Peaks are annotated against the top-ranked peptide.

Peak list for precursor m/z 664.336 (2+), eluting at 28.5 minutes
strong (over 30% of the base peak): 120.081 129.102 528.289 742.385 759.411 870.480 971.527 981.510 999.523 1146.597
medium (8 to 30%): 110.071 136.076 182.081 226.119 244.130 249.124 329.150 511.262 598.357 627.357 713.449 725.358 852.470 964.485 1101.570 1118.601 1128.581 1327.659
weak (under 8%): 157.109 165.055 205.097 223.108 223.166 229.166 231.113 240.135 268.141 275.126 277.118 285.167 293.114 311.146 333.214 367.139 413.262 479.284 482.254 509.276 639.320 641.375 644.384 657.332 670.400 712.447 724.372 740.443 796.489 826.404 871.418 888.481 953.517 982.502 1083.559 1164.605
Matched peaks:
182.081	y1 +Y
329.150	y2 +F
285.167	b2 +RQ
413.262	b3 +K
528.289	b4 +D
627.357	b5 +V
742.385	b6 +D
870.480	b7 +K
999.523	b8 +E
1146.597	b9 +F
268.141	b2-NH3
511.262	b4-NH3
724.372	b6-H2O
725.358	b6-NH3
852.470	b7-H2O
981.510	b8-H2O
982.502	b8-NH3
1128.581	b9-H2O
971.527	a8
1118.601	a9
1327.659	p
244.130	internal-KD
249.124	internal-EF-CO
277.118	internal-EF
120.081	immonium F
136.076	immonium Y
Match: RQKDVDKEFY
Confidence: 99%
Runners-up: none in contention
PTMs: none
Formula: C59H90N16O19
Share of listed intensity explained: 68%
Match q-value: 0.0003

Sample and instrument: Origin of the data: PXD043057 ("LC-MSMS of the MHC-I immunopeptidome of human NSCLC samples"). The sample comes from Homo sapiens. Conditions of this sample: material: lung tumor tissue; clinical group: non-small cell lung carcinoma; extract: MHC class I immunoprecipitation (W6/32), eluted peptides. A protease was not used on the sample before the peptides were measured. Analysis was carried out on orbitrap.